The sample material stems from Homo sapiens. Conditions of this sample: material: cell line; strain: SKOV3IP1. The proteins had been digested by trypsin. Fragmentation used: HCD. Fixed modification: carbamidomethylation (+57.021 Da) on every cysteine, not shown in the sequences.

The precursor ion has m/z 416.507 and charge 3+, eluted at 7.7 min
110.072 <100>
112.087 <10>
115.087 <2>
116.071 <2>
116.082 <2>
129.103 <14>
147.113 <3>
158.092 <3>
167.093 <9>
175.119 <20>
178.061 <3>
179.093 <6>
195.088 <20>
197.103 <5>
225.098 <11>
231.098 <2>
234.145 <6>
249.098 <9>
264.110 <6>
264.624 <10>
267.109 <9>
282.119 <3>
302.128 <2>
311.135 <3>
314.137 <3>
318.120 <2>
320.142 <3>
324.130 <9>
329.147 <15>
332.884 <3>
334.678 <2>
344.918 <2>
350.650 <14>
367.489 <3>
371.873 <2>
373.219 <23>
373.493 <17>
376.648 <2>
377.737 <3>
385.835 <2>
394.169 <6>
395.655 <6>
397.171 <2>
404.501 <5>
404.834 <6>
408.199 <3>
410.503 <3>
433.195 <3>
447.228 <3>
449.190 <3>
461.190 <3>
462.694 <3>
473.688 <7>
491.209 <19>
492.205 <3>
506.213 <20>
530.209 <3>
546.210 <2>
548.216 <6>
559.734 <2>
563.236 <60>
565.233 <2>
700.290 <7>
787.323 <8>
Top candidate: [Acetyl]-SHGHSHGGGGCR
Match probability: 99%
Not ruled out: none
Mods: acetylation on the N-terminus
Formula: C47H70N22O17S
Theoretical neutral mass: 1246.5010 Da
Bonds covered: 9 of 11
Protein: PITH domain-containing protein 1 (PITHD1, Q9GZP4)
Protein positions: 2-13
Species: Homo sapiens
Labelled peaks: 110.07 imm H; 563.24 y(6); 506.21 y(5); 195.09 internal HG; 175.12 y(1); 491.21 y(10)^2+; 373.49 y(11)^3+; 350.65 y(7)^2+; 225.10 y(4)^2+; 112.09 imm R-NH3; 267.11 b(2); 167.09 internal HG-CO; 324.13 b(3); 249.10 b(2)-H2O; 787.32 y(8); 700.29 y(7); 548.22 b(5); 394.17 y(8)^2+; 449.19 y(4); 158.09 y(1)-NH3; 462.69 y(9)^2+; 530.21 b(5)-H2O; 433.20 a(4); 282.12 y(6)^2+; 461.19 b(4); 410.50 parent-H2O^3+; 318.12 y(2)-NH3; 231.10 b(4)^2+; 559.73 y(11)^2+; 546.21 y(6)-NH3